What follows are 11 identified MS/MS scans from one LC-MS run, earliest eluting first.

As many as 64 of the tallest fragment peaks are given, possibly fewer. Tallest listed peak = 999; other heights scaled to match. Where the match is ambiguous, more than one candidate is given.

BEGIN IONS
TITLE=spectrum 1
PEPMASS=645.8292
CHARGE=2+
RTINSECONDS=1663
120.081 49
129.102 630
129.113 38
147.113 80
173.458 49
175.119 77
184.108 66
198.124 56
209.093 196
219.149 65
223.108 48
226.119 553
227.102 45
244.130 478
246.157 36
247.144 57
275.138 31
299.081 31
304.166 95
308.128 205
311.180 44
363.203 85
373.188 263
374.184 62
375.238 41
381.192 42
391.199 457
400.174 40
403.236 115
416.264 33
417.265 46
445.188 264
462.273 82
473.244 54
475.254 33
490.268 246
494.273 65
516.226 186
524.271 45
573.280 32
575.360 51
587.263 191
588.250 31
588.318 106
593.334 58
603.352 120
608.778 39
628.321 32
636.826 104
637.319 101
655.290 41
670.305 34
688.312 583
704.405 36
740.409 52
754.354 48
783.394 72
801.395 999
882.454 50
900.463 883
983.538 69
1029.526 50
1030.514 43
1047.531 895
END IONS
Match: DKFVLTAAHC[+58.0055]K
Confidence: 0.90
Runners-up: nothing close
Protein: Granzyme C (Gzmc, P08882)
Position in protein: 57-67
Matched peaks: 801.395 is y(7), 1047.531 is y(9), 900.463 is y(8), 129.102 is y(1)-H2O, 688.312 is y(6), 226.119 is b(2)-H2O, 244.130 is b(2), 391.199 is b(3), 445.188 is y(3), 373.188 is b(3)-H2O, 490.268 is b(4), 308.128 is y(2), 587.263 is y(5), 516.226 is y(4), 603.352 is b(5), 588.318 is y(10)^2, 636.826 is p-H2O^2, 637.319 is p-NH3^2, 363.203 is a(3), 462.273 is a(4), 147.113 is y(1), 983.538 is b(9), 219.149 is int(FV-CO), 247.144 is int(FV), 473.244 is b(4)-NH3, 575.360 is a(5), 1029.526 is y(9)-H2O, 882.454 is y(8)-H2O, 120.081 is imm(F), 227.102 is b(2)-NH3, 524.271 is y(9)^2, 1030.514 is y(9)-NH3, 381.192 is int(TAAH), 375.238 is int(KFV), 704.405 is b(6), 670.305 is y(6)-H2O, 299.081 is int(HC[+58.0055])

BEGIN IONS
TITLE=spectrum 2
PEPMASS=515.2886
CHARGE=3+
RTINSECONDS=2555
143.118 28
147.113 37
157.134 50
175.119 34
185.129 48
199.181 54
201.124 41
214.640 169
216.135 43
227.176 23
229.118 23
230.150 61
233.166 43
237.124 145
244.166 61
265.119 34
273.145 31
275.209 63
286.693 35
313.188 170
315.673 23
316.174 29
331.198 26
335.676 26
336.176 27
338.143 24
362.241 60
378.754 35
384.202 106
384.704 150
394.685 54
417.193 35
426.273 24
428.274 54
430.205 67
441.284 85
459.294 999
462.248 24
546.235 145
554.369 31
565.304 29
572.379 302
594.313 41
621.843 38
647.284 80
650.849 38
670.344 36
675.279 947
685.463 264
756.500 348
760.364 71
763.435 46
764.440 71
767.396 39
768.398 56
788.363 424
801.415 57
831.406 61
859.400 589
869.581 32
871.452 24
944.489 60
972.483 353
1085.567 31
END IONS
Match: RVC[+58.0055]EEIAIIPSKK
Confidence: 0.90
Runners-up: nothing close
Protein: Small ribosomal subunit protein eS17 (Rps17, P63276)
Position in protein: 33-45
Matched peaks: 459.294 is y(4), 675.279 is b(5), 859.400 is b(7), 788.363 is b(6), 972.483 is b(8), 756.500 is y(7), 572.379 is y(5), 685.463 is y(6), 313.188 is int(PSK), 546.235 is b(4), 441.284 is y(4)-H2O, 647.284 is a(5), 760.364 is a(6), 430.205 is b(7)^2, 275.209 is y(2), 831.406 is a(7), 230.150 is y(4)^2, 944.489 is a(8), 362.241 is y(3), 199.181 is int(II-CO), 394.685 is b(6)^2, 157.134 is int(IA-CO), 185.129 is int(IA), 216.135 is int(SK), 147.113 is y(1), 378.754 is y(7)^2, 417.193 is b(3), 286.693 is y(5)^2, 869.581 is y(8), 554.369 is y(5)-H2O, 1085.567 is b(9), 426.273 is int(IPSK), 338.143 is b(5)^2, 227.176 is int(II)

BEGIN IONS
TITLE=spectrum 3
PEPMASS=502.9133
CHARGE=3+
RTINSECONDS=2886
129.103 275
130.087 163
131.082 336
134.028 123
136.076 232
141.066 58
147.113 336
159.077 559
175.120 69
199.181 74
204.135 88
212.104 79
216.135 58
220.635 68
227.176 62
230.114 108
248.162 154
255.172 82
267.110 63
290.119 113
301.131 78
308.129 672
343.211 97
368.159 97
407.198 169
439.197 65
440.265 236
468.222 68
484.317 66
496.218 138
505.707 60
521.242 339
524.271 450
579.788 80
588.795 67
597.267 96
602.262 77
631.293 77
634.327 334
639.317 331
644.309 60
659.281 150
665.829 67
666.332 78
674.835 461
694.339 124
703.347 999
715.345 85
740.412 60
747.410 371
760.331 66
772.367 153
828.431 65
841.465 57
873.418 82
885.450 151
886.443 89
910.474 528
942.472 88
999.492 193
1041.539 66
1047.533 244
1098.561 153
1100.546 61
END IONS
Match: TGATEHYLINVC[+58.0055]K
Confidence: 0.90
Runners-up: nothing close
Protein: Cation-independent mannose-6-phosphate receptor (Igf2r, Q07113)
Position in protein: 1390-1402
Matched peaks: 703.347 is y(12)^2, 308.129 is y(2), 159.077 is b(2), 910.474 is y(7), 674.835 is y(11)^2, 524.271 is y(8)^2, 747.410 is y(6), 521.242 is y(4), 131.082 is a(2), 147.113 is y(1), 634.327 is y(5), 639.317 is y(10)^2, 129.103 is y(1)-H2O, 1047.533 is y(8), 136.076 is imm(Y), 407.198 is y(3), 130.087 is y(1)-NH3, 694.339 is y(12)-H2O^2, 290.119 is y(2)-H2O, 230.114 is b(3), 368.159 is int(TEH), 597.267 is b(6), 873.418 is b(8), 579.788 is y(9)-H2O^2, 212.104 is b(3)-H2O, 666.332 is y(11)-H2O^2+i, 301.131 is int(HY), 199.181 is int(LI-CO), 665.829 is y(11)-H2O^2, 588.795 is y(9)^2, 760.331 is b(7), 439.197 is int(ATEH), 267.110 is int(EH), 227.176 is int(LI), 1100.546 is b(10), 141.066 is b(2)-H2O

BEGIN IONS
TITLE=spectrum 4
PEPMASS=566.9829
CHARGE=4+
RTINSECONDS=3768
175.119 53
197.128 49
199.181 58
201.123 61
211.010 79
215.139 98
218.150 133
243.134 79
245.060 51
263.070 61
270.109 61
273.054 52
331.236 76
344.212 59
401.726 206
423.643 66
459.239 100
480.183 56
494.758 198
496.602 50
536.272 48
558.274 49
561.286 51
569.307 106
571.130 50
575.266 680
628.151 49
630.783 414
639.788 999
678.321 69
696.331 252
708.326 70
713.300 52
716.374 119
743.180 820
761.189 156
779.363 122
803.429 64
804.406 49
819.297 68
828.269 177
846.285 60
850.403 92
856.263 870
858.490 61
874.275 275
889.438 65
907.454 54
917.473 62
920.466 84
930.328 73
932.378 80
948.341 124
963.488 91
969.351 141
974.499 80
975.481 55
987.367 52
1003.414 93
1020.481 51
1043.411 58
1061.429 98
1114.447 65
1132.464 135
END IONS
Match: EC[+58.0055]C[+58.0055]HGDLLEC[+58.0055]ADDRAELAK
Confidence: 0.90
Runners-up: nothing close
Protein: Albumin (Alb, P07724)
Position in protein: 268-286
Matched peaks: 639.788 is y(11)^2, 856.263 is b(7)-H2O, 743.180 is b(6)-H2O, 575.266 is y(10)^2, 630.783 is y(11)-H2O^2, 874.275 is b(7), 696.331 is y(12)^2, 401.726 is y(7)^2, 494.758 is y(9)^2, 761.189 is b(6), 969.351 is b(8)-H2O, 218.150 is y(2), 459.239 is y(8)^2, 215.139 is int(LE-CO), 243.134 is int(LE), 331.236 is y(3), 917.473 is y(8), 201.123 is y(2)-NH3, 263.070 is a(2), 846.285 is a(7), 344.212 is y(6)^2, 273.054 is b(2)-H2O, 987.367 is b(8), 571.130 is b(4)-H2O, 628.151 is b(5)-H2O

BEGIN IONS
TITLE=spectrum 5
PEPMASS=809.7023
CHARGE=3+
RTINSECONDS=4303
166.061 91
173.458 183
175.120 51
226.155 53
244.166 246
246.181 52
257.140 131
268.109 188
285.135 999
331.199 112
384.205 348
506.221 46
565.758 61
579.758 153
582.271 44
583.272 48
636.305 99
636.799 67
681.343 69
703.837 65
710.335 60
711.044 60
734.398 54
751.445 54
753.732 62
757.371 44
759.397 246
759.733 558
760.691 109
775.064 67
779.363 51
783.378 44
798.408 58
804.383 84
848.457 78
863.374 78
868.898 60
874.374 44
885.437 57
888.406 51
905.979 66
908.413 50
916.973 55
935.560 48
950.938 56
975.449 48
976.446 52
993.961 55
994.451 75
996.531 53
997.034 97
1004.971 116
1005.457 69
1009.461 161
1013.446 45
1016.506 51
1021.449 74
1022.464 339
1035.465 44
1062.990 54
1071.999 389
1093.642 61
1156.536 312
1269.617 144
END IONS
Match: FHVGSYGDTGHLFTESC[+58.0055]SISPK
Confidence: 0.90
Runners-up: nothing close
Protein: Testis-expressed protein 264 homolog (Tex264, E9Q137)
Position in protein: 52-73
Matched peaks: 285.135 is b(2), 1071.999 is y(20)^2, 384.205 is b(3), 1022.464 is y(19)^2, 1156.536 is y(10), 244.166 is y(2), 1009.461 is y(9), 579.758 is b(11)^2, 1269.617 is y(11), 257.140 is a(2), 331.199 is y(3), 760.691 is y(21)^3, 636.305 is b(12)^2, 863.374 is b(8), 994.451 is y(18)^2+i, 1021.449 is b(10), 636.799 is b(12)^2+i, 703.837 is y(12)^2, 868.898 is y(16)^2, 993.961 is y(18)^2, 1062.990 is y(20)-H2O^2, 226.155 is y(2)-H2O, 779.363 is y(7), 908.413 is y(8), 1013.446 is y(19)-H2O^2

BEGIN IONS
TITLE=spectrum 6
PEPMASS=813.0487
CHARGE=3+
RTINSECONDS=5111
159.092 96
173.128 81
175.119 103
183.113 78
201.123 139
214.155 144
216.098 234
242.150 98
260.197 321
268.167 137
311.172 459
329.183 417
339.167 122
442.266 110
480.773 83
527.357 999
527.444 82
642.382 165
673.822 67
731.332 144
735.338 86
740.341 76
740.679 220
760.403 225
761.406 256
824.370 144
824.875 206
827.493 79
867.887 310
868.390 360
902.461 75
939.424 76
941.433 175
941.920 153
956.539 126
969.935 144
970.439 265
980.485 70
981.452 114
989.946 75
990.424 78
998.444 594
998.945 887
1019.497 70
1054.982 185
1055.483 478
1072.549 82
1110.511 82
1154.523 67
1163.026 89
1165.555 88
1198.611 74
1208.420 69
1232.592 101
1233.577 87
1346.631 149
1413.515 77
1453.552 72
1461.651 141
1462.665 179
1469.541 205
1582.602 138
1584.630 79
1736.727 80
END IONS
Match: LSQLGGFSWDNC[+58.0055]DEGKDPAVIK
Confidence: 0.90
Runners-up: nothing close
Protein: Ganglioside GM2 activator (Gm2a, Q60648)
Position in protein: 28-49
Matched peaks: 527.357 is y(5), 998.945 is y(18)^2+i, 998.444 is y(18)^2, 311.172 is b(3)-H2O, 329.183 is b(3), 868.390 is y(15)^2+i, 260.197 is y(2), 867.887 is y(15)^2, 970.439 is y(17)^2+i, 216.098 is int(SQ), 824.875 is y(14)^2+i, 1054.982 is y(19)^2, 1462.665 is y(13)+i, 941.433 is y(16)^2, 642.382 is y(6), 941.920 is y(16)^2+i, 1346.631 is y(12), 731.332 is y(13)^2, 969.935 is y(17)^2, 824.370 is y(14)^2, 214.155 is int(QL-CO), 1461.651 is y(13), 201.123 is b(2), 268.167 is int(PAV), 956.539 is y(9), 442.266 is b(4), 1232.592 is y(11), 242.150 is int(QL), 159.092 is imm(W), 1233.577 is y(11)+i, 1110.511 is y(20)-NH3^2, 173.128 is a(2), 827.493 is y(8), 183.113 is b(2)-H2O, 673.822 is y(12)^2

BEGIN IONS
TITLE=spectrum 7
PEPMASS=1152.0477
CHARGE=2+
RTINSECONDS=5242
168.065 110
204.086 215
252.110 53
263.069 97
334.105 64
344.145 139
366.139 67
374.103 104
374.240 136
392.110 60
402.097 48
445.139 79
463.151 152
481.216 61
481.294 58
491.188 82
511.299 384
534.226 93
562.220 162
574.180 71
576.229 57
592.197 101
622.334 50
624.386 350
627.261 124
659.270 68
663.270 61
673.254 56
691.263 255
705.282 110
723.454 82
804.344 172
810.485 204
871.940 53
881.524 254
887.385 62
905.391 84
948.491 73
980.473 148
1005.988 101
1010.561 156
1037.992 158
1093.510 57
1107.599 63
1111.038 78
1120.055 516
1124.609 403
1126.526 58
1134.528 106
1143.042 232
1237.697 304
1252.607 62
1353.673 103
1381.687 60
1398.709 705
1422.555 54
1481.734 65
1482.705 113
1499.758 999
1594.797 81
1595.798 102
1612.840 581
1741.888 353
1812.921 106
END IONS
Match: VEDM[+15.9949]AELTC[+58.0055]LNEASVLHNLK
Confidence: 0.90
Runners-up: nothing close
Matched peaks: 1499.758 is y(13), 1398.709 is y(12), 1612.840 is y(14), 1120.055 is p-CH4SO^2, 1124.609 is y(10), 511.299 is y(4), 1741.888 is y(15), 624.386 is y(5), 1237.697 is y(11), 691.263 is b(6), 881.524 is y(8), 1143.042 is p-H2O^2, 810.485 is y(7), 804.344 is b(7), 562.220 is b(5), 1037.992 is y(18)^2, 1010.561 is y(9), 463.151 is int(EDM[+15.9949]A), 980.473 is y(17)^2, 344.145 is b(3), 374.240 is y(3), 627.261 is b(6)-CH4SO, 1812.921 is y(16), 374.103 is int(EDM[+15.9949]-H2O), 1595.798 is y(14)-NH3, 1005.988 is y(18)-CH4SO^2, 263.069 is int(DM[+15.9949]), 534.226 is a(5), 905.391 is b(8), 723.454 is y(6), 491.188 is b(4), 948.491 is y(17)-CH4SO^2, 1481.734 is y(13)-H2O, 334.105 is int(DM[+15.9949]A), 887.385 is b(8)-H2O, 663.270 is a(6), 392.110 is int(EDM[+15.9949]), 1381.687 is y(12)-NH3, 1093.510 is y(19)-H2O^2, 673.254 is b(6)-H2O, 252.110 is int(HN)

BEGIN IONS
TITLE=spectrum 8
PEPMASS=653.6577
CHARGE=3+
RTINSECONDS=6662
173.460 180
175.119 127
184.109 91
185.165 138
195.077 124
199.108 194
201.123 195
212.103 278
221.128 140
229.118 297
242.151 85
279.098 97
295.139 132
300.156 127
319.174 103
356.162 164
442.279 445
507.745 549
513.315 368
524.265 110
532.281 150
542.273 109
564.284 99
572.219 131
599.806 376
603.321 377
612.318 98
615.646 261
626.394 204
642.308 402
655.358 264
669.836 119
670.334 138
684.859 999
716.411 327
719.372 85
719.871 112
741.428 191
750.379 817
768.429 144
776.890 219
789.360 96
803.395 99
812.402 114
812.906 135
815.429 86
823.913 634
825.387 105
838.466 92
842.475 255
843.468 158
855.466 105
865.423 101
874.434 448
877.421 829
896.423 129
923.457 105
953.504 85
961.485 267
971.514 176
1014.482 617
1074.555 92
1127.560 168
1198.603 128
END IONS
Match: NPTFMGLALHC[+58.0055]IANVGSR
Confidence: 0.90
Runners-up: nothing close
Protein: AP-2 complex subunit alpha-2 (Ap2a2, P17427)
Position in protein: 124-141
Matched peaks: 684.859 is y(13)^2, 877.421 is y(8), 750.379 is y(14)^2, 823.913 is y(15)^2, 1014.482 is y(9), 507.745 is y(9)^2, 874.434 is y(16)^2, 603.321 is y(6), 599.806 is y(11)^2, 716.411 is y(7), 212.103 is b(2), 615.646 is y(17)^3, 199.108 is int(PT), 1127.560 is y(10), 532.281 is y(5), 295.139 is b(3)-H2O, 1198.603 is y(11), 175.119 is y(1), 195.077 is b(2)-NH3, 319.174 is y(3), 564.284 is y(10)^2, 184.109 is a(2), 242.151 is int(GLA)
Looks chimeric with: GHFSILISMETDLAPVAR [z=3] - 442.279 is y(4), 513.315 is y(5), 542.273 is b(5), 626.394 is y(6), 655.358 is b(6), 741.428 is y(7), 842.475 is y(8), 855.466 is b(8), 971.514 is y(9)

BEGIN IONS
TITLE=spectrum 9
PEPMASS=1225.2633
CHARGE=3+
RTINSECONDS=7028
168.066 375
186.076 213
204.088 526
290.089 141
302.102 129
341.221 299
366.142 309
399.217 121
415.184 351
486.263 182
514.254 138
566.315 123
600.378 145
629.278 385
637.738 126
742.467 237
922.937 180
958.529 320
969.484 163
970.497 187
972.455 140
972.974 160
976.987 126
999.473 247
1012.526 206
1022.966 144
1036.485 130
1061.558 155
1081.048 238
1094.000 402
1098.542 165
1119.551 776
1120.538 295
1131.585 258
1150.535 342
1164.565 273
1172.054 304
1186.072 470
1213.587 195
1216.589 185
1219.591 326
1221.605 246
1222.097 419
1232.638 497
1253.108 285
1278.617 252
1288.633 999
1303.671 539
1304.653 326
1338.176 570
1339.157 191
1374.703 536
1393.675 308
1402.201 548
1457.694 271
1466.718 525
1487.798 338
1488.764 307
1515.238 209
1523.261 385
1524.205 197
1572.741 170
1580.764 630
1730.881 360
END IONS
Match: LADDVDLEQVANETHGHVGADLAALC[+58.0055]SEAALQAIR
Confidence: 0.90
Runners-up: nothing close
Protein: Transitional endoplasmic reticulum ATPase (Vcp, Q01853)
Position in protein: 390-424
Matched peaks: 1288.633 is y(25)^2, 1119.551 is y(10), 1580.764 is y(30)^2, 1338.176 is y(26)^2, 1303.671 is y(12), 1374.703 is y(13), 1466.718 is b(28)^2, 1232.638 is y(11), 1186.072 is b(23)^2, 1222.097 is b(24)^2+i, 1094.000 is b(21)^2, 629.278 is b(6), 1523.261 is y(29)^2, 1730.881 is y(17), 415.184 is b(4), 1150.535 is b(22)^2, 1487.798 is y(14), 1304.653 is y(12)+i, 1219.591 is p-NH3^3, 958.529 is y(9), 1393.675 is b(27)-NH3^2, 1120.538 is y(10)+i, 1253.108 is y(24)^2, 1457.694 is b(28)-H2O^2, 1131.585 is y(22)^2, 999.473 is b(9), 1221.605 is b(24)^2, 1081.048 is y(21)^2, 742.467 is y(7), 1012.526 is y(20)^2, 486.263 is a(5), 922.937 is b(17)^2, 1098.542 is b(10), 600.378 is y(5), 972.455 is b(18)^2, 514.254 is b(5), 1036.485 is b(20)^2, 302.102 is int(ADD)

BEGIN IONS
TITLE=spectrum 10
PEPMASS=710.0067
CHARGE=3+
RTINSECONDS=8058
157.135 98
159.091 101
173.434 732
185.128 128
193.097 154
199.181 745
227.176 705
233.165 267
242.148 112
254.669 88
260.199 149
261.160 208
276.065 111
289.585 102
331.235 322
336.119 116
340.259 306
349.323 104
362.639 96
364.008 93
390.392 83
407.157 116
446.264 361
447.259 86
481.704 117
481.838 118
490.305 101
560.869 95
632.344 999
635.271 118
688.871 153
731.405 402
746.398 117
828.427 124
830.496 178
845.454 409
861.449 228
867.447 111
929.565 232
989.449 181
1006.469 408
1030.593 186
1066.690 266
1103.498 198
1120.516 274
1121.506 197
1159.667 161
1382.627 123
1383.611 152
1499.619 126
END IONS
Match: LLLAGYDDFNC[+58.0055]NVWDALK
Confidence: 0.90
Runners-up: nothing close
Protein: Guanine nucleotide-binding protein G(I)/G(S)/G(T) subunit beta-1 (Gnb1, P62874)
Position in protein: 284-301
Matched peaks: 632.344 is y(5), 199.181 is a(2), 227.176 is b(2), 845.454 is y(7), 1006.469 is y(8), 731.405 is y(6), 446.264 is y(4), 331.235 is y(3), 340.259 is b(3), 1120.516 is y(9), 861.449 is b(8), 1103.498 is y(9)-NH3, 1121.506 is y(9)+i, 989.449 is y(8)-NH3, 1383.611 is y(11)+i, 260.199 is y(2), 185.128 is int(LA), 828.427 is y(7)-NH3, 1382.627 is y(11), 746.398 is b(7), 407.157 is int(AGYD), 336.119 is int(GYD), 242.148 is int(LAG), 276.065 is int(NC[+58.0055]), 159.091 is imm(W), 157.135 is int(LA-CO)

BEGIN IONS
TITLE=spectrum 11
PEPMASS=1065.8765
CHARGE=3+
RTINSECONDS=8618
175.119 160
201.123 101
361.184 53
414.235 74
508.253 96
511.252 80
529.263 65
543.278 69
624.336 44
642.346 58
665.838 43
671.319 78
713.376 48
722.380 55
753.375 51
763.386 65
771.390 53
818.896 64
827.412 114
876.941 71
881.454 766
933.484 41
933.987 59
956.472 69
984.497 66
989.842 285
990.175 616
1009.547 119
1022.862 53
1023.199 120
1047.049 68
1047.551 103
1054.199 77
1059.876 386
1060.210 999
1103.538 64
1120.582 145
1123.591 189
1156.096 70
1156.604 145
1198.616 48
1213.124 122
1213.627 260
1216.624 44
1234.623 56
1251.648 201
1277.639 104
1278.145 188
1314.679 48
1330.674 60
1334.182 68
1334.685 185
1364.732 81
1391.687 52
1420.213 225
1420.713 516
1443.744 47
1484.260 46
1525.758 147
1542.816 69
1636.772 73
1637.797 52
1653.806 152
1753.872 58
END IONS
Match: EVKGDLENAFLNLVQC[+58.0055]IQNKPLYFADR
Confidence: 0.90
Runners-up: nothing close
Protein: Annexin A2 (Anxa2, P07356)
Position in protein: 247-273
Matched peaks: 1060.210 is p-NH3^3, 881.454 is y(7), 990.175 is y(25)^3+i, 1420.713 is y(24)^2+i, 1059.876 is p-H2O^3, 989.842 is y(25)^3, 1213.627 is y(20)^2+i, 1420.213 is y(24)^2, 1251.648 is y(10), 1123.591 is y(9), 1278.145 is y(21)^2+i, 1334.685 is y(22)^2+i, 175.119 is y(1), 1653.806 is y(13), 1525.758 is y(12), 1156.604 is y(19)^2+i, 1120.582 is y(18)^2, 1213.124 is y(20)^2, 1023.199 is y(26)^3+i, 1009.547 is y(8), 827.412 is y(13)^2, 1277.639 is y(21)^2, 1047.551 is y(17)^2+i, 201.123 is a(2), 508.253 is y(4), 1364.732 is y(11), 511.252 is b(5)-H2O, 671.319 is y(5), 414.235 is b(4), 1636.772 is y(13)-NH3, 876.941 is y(14)^2, 1156.096 is y(19)^2, 956.472 is b(9), 1542.816 is b(14), 1334.182 is y(22)^2, 1047.049 is y(17)^2, 529.263 is b(5), 763.386 is y(12)^2, 1103.538 is b(10), 818.896 is y(13)-NH3^2, 1330.674 is b(12), 933.987 is y(15)^2+i, 642.346 is b(6), 1234.623 is y(10)-NH3, 722.380 is b(13)^2, 361.184 is y(3), 771.390 is b(7), 1022.862 is y(26)^3, 1637.797 is y(13)-NH3+i, 1391.687 is y(23)^2, 753.375 is b(7)-H2O, 713.376 is b(13)-H2O^2, 1198.616 is b(11)-H2O, 1443.744 is b(13), 1484.260 is y(25)^2, 1216.624 is b(11), 624.336 is b(6)-H2O, 665.838 is b(12)^2, 933.484 is y(15)^2

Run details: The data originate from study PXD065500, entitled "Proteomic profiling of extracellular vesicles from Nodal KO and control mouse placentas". The sample comes from Mus musculus. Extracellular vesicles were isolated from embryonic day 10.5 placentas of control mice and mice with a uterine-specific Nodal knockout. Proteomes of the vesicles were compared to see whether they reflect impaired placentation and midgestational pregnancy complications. Conditions of this sample: material: placental extracellular vesicles; time: embryonic day 10.5; extract: size exclusion chromatography EVs, gel band. Digestion protease: trypsin. The spectra were recorded on Orbitrap Fusion.